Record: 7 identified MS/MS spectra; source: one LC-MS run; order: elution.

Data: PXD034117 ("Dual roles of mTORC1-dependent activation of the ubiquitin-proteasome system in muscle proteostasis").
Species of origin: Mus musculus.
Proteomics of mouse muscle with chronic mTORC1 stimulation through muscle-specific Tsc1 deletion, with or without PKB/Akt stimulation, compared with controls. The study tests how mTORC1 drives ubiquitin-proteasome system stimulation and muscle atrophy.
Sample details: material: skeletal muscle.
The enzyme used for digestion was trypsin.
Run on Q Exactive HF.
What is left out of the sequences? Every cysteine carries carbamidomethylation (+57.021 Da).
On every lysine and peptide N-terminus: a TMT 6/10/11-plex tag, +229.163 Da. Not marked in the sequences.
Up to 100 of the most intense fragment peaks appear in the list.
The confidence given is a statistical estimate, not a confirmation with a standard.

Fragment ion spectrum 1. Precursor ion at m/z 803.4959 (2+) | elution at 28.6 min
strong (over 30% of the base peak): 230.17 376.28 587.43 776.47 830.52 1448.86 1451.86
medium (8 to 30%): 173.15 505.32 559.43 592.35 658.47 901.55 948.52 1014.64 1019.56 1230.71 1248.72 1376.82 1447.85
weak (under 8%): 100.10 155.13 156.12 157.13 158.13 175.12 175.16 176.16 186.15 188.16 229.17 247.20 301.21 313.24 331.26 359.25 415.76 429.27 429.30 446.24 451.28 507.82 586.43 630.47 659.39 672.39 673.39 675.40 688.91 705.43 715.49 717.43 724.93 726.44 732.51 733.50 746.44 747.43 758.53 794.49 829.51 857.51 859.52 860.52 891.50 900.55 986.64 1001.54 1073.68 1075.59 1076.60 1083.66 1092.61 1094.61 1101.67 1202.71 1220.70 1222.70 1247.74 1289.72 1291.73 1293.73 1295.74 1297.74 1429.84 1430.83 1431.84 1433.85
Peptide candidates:
  KAGDALSEK: 99%
Cleavages seen: 8 of 8
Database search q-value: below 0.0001
Organism: Mus musculus
Marked peaks:
  376.28 y1
  505.32 y2
  592.35 y3
  705.43 y4
  776.47 y5
  891.50 y6
  948.52 y7
  1019.56 y8
  587.43 b1
  658.47 b2
  715.49 b3
  830.52 b4
  415.76 b4 2+
  901.55 b5
  451.28 b5 2+
  1014.64 b6
  507.82 b6 2+
  1101.67 b7
  1230.71 b8
  359.25 y1-NH3
  1001.54 y8-H2O
  1083.66 b7-H2O
  559.43 a1
  630.47 a2
  986.64 a6
  1202.71 a8
  794.49 p-H2O 2+
  230.17 cleaved tag

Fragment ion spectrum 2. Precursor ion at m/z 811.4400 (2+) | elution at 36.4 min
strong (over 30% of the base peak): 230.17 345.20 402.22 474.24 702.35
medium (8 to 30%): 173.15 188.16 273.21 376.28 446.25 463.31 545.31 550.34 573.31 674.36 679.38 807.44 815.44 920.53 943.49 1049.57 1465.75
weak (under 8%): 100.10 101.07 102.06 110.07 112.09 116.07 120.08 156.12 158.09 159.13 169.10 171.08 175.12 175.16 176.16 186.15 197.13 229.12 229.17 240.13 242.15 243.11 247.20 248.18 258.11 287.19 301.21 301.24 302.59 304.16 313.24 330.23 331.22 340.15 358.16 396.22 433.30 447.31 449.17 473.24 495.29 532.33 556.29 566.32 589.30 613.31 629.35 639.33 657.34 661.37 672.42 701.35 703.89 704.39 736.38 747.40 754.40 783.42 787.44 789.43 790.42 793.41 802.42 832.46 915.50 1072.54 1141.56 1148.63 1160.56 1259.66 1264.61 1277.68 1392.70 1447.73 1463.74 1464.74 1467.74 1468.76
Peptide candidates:
  DEVEIQESSK: 99%
Cleavages seen: 9 of 9
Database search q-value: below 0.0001
Organism: Mus musculus
Marked peaks:
  376.28 y1
  463.31 y2
  550.34 y3
  679.38 y4
  807.44 y5
  920.53 y6
  1049.57 y7
  1148.63 y8
  1277.68 y9
  345.20 b1
  474.24 b2
  573.31 b3
  702.35 b4
  815.44 b5
  943.49 b6
  1072.54 b7
  532.33 y3-H2O
  661.37 y4-H2O
  789.43 y5-H2O
  790.42 y5-NH3
  1259.66 y9-H2O
  1141.56 b8-H2O
  446.25 a2
  545.31 a3
  674.36 a4
  787.44 a5
  915.50 a6
  229.12 int. EV
  242.15 int. IQ
  258.11 int. QE
  340.15 int. EVE-H2O
  358.16 int. EVE
  101.07 imm Q
  102.06 imm E
  230.17 cleaved tag

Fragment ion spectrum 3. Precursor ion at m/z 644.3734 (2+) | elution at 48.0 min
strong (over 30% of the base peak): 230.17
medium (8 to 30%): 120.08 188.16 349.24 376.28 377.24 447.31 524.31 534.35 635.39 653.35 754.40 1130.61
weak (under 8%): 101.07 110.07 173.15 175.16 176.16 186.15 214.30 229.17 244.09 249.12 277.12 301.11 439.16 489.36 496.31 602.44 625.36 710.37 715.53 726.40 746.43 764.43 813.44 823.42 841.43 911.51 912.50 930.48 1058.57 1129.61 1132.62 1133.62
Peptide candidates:
  FFETSAK: 99%
Cleavages seen: 6 of 6
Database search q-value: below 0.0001
Marked peaks:
  376.28 y1
  447.31 y2
  534.35 y3
  635.39 y4
  764.43 y5
  911.51 y6
  377.24 b1
  524.31 b2
  653.35 b3
  754.40 b4
  841.43 b5
  746.43 y5-H2O
  823.42 b5-H2O
  349.24 a1
  496.31 a2
  625.36 a3
  726.40 a4
  813.44 a5
  249.12 int. FE-CO
  277.12 int. FE
  120.08 imm F
  230.17 cleaved tag

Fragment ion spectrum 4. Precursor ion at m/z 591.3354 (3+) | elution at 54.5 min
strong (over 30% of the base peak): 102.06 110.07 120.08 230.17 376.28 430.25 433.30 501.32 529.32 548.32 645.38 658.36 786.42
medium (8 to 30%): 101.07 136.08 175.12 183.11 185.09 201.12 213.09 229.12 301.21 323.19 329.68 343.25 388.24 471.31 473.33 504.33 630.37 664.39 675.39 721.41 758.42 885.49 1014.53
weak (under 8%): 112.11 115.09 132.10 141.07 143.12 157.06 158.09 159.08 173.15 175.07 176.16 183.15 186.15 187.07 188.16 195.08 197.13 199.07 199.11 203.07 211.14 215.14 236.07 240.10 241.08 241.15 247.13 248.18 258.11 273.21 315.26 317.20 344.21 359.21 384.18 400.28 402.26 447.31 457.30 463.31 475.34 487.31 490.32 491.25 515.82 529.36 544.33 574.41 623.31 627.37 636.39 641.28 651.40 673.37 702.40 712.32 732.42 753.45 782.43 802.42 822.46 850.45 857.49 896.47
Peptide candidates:
  AEVEQVELPDGK: 99%
Cleavages seen: 11 of 11
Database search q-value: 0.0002
Organism: Mus musculus
Marked peaks:
  376.28 y1
  433.30 y2
  548.32 y3
  645.38 y4
  323.19 y4 2+
  301.21 b1
  430.25 b2
  529.32 b3
  658.36 b4
  786.42 b5
  885.49 b6
  1014.53 b7
  627.37 y4-H2O
  273.21 a1
  402.26 a2
  501.32 a3
  630.37 a4
  857.49 a6
  183.15 int. LP-CO
  185.09 int. PD-CO
  201.12 int. EV-CO
  211.14 int. LP
  213.09 int. PD
  229.12 int. EV
  240.10 int. EQ-H2O
  258.11 int. EQ
  101.07 imm Q
  102.06 imm E
  230.17 cleaved tag

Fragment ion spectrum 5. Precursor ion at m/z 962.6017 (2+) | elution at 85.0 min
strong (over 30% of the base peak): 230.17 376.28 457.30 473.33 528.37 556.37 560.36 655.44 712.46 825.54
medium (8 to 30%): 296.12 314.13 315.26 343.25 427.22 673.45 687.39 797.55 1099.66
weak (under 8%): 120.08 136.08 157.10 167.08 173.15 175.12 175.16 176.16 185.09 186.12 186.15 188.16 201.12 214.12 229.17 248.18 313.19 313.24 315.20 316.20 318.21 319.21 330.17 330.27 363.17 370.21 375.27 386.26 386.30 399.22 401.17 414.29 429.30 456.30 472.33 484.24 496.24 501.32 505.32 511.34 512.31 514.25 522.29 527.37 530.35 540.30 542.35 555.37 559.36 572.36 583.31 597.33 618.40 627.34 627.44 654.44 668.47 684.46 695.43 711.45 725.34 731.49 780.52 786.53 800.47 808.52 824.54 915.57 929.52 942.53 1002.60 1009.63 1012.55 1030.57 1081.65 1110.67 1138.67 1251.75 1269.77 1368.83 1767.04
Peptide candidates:
  LNVVGIPSEIISPK: 99%
Cleavages seen: 13 of 13
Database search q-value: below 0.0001
Organism: Mus musculus
Marked peaks:
  376.28 y1
  473.33 y2
  560.36 y3
  673.45 y4
  786.53 y5
  915.57 y6
  1002.60 y7
  1099.66 y8
  1269.77 y10
  1368.83 y11
  343.25 b1
  457.30 b2
  556.37 b3
  655.44 b4
  712.46 b5
  825.54 b6
  1009.63 b8
  1138.67 b9
  1251.75 b10
  542.35 y3-H2O
  1081.65 y8-H2O
  695.43 b5-NH3
  808.52 b6-NH3
  315.26 a1
  429.30 a2
  528.37 a3
  627.44 a4
  684.46 a5
  797.55 a6
  1110.67 a9
  157.10 int. VG
  167.08 int. PS-H2O
  185.09 int. PS
  186.12 int. NV-CO
  201.12 int. IS
  214.12 int. NV
  296.12 int. PSE-H2O
  313.19 int. NVV
  314.13 int. PSE
  330.17 int. SEI
  370.21 int. NVVG
  427.22 int. IPSE
  540.30 int. PSEII
  627.34 int. PSEIIS
  230.17 cleaved tag
Likely also present: LASADIETYLLEK [z=2] - b2 414.29, b3 501.32, y2 505.32, b4 572.36, y3 618.40, b5 687.39, y4 731.49, b6 800.47, b7 929.52, b8 1030.57

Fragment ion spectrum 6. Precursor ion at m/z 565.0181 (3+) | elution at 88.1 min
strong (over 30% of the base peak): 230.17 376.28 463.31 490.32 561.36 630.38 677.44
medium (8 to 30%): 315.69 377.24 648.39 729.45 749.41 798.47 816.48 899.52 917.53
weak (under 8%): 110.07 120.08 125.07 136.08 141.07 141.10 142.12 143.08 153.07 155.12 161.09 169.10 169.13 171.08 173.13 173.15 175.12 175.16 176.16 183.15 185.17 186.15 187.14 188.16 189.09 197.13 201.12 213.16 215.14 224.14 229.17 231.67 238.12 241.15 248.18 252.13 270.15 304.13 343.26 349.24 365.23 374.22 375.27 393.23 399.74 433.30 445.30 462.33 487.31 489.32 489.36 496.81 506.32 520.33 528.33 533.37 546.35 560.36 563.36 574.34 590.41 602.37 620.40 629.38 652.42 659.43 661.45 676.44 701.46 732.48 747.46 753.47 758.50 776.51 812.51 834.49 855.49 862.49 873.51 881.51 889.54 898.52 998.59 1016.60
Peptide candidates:
  YIQDIVAATLK: 90%
Cleavages seen: 9 of 10
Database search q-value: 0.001
Organism: Mus musculus
Marked peaks:
  376.28 y1
  489.36 y2
  590.41 y3
  661.45 y4
  732.48 y5
  393.23 b1
  506.32 b2
  749.41 b4
  862.49 b5
  834.49 a5
  136.08 imm Y
  230.17 cleaved tag

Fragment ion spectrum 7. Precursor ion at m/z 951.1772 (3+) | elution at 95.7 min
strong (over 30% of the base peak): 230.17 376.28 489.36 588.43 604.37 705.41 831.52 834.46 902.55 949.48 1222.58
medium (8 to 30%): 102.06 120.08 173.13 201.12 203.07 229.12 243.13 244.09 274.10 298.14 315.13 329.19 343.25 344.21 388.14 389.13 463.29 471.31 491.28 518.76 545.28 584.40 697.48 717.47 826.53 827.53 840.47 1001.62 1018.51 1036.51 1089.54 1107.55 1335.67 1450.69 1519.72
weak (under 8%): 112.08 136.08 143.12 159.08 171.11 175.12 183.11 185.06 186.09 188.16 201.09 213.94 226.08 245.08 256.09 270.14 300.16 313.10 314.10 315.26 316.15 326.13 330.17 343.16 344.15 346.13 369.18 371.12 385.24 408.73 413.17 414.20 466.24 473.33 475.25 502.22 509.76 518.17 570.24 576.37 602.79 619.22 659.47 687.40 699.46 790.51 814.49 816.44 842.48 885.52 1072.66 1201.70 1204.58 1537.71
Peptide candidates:
  NFLTEDSADLDSIEAVANEVLK: 99%
Cleavages seen: 21 of 21
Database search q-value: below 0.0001
Organism: Mus musculus
Marked peaks:
  376.28 y1
  489.36 y2
  588.43 y3
  717.47 y4
  831.52 y5
  902.55 y6
  1001.62 y7
  1072.66 y8
  1201.70 y9
  344.21 b1
  491.28 b2
  604.37 b3
  705.41 b4
  834.46 b5
  949.48 b6
  1036.51 b7
  1107.55 b8
  1222.58 b9
  1335.67 b10
  1450.69 b11
  1537.71 b12
  699.46 y4-H2O
  814.49 y5-NH3
  885.52 y6-NH3
  687.40 b4-H2O
  816.44 b5-H2O
  1018.51 b7-H2O
  1089.54 b8-H2O
  1204.58 b9-H2O
  1519.72 b12-H2O
  463.29 a2
  576.37 a3
  143.12 int. AV-CO
  159.08 int. SA
  171.11 int. AV
  173.13 int. SI-CO
  183.11 int. SI-H2O
  185.06 int. DS-H2O
  186.09 int. AN
  201.09 int. EA
  201.12 int. SI
  203.07 int. DS
  226.08 int. NE-H2O
  229.12 int. DL
  243.13 int. IE
  244.09 int. NE
  245.08 int. ED
  256.09 int. DSA-H2O
  274.10 int. DSA
  298.14 int. LDS-H2O
  300.16 int. ADL
  315.13 int. ANE
  316.15 int. LDS
  330.17 int. SIE
  343.16 int. NEV
  344.15 int. DLD
  346.13 int. TED
  389.13 int. DSAD
  414.20 int. VANE
  102.06 imm E
  120.08 imm F
  230.17 cleaved tag